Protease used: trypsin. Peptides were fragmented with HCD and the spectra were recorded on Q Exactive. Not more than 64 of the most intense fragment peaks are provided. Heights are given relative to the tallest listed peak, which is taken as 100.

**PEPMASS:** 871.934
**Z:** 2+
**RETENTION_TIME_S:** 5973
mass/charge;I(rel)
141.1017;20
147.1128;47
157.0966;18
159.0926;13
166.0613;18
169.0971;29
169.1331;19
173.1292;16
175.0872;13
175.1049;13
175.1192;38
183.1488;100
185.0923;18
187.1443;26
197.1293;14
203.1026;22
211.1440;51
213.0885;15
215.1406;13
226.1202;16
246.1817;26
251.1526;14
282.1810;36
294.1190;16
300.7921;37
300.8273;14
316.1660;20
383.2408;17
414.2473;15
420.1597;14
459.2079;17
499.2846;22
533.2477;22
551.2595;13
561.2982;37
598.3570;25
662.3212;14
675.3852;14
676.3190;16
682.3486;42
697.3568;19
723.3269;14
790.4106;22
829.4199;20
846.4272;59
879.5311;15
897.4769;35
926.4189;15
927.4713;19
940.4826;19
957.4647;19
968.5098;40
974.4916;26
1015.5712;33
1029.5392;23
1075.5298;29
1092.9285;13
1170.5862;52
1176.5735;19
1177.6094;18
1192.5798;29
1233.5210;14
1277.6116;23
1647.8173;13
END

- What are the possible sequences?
  [+27.9949]-HQGSLYSLFPDHSVK, probable, 85%

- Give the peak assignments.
  y1 (147.1128) | y6 (682.3486) | y2 (246.1817) | y9 (1029.5392) | b5-H2O (533.2477) | y7 (829.4199) | b1 (166.0613) | b2 (294.1190) | b4-H2O (420.1597) | b5 (551.2595)

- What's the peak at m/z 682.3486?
  m/z 682.3486 is identified as y6, representing the last 6 residues (PDHSVK), charge 1+.

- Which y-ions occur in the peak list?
  y1, y2, y6, y7 and y9.

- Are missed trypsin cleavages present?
  No missed sites.

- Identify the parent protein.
  Regucalcin (Rgn, Q03336), residues 130 to 144.